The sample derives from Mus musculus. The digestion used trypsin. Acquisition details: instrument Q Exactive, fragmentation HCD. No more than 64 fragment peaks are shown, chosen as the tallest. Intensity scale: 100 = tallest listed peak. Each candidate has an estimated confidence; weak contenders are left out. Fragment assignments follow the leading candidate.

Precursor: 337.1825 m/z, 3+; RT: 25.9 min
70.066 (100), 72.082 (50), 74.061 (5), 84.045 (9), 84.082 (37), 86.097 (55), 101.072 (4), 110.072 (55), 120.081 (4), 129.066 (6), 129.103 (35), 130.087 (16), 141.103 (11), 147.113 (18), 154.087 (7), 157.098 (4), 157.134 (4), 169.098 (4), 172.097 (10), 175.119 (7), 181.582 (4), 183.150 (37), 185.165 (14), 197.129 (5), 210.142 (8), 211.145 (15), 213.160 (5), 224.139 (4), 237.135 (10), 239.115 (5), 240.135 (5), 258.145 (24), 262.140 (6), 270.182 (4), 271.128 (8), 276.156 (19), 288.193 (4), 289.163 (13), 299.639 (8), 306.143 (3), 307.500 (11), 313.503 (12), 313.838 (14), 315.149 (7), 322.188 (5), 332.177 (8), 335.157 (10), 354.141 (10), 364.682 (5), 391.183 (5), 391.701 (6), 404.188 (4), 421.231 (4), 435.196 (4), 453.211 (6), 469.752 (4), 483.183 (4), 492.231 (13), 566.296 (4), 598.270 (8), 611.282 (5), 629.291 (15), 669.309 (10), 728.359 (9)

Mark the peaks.
70.066 [immonium P]; 72.082 [immonium V]; 74.061 [y1²⁺]; 84.045 [immonium E-H2O]; 84.082 [immonium K-NH3]; 86.097 [immonium L/I]; 110.072 [immonium H]; 129.103 [y1-H2O]; 130.087 [y1-NH3]; 141.103 [a2]; 147.113 [y1]; 169.098 [b2]; 183.150 [internal PI-CO]; 185.165 [internal IV-CO]; 211.145 [internal PI]; 213.160 [internal IV]; 237.135 [internal VH]; 239.115 [internal HT]; 258.145 [y2-H2O]; 276.156 [y2]; 306.143 [y5-H2O²⁺]; 313.503 [y8³⁺]; 313.838 [y8³⁺ isotope]; 315.149 [y5²⁺]; 354.141 [internal HTD]; 364.682 [y6²⁺]; 391.183 [y3]; 453.211 [internal VHTD]; 469.752 [y8²⁺]; 483.183 [internal HTDE]; 492.231 [y4]; 611.282 [y5-H2O]; 629.291 [y5]; 728.359 [y6]

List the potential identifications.
APIVHTDEK
Match probability: 99%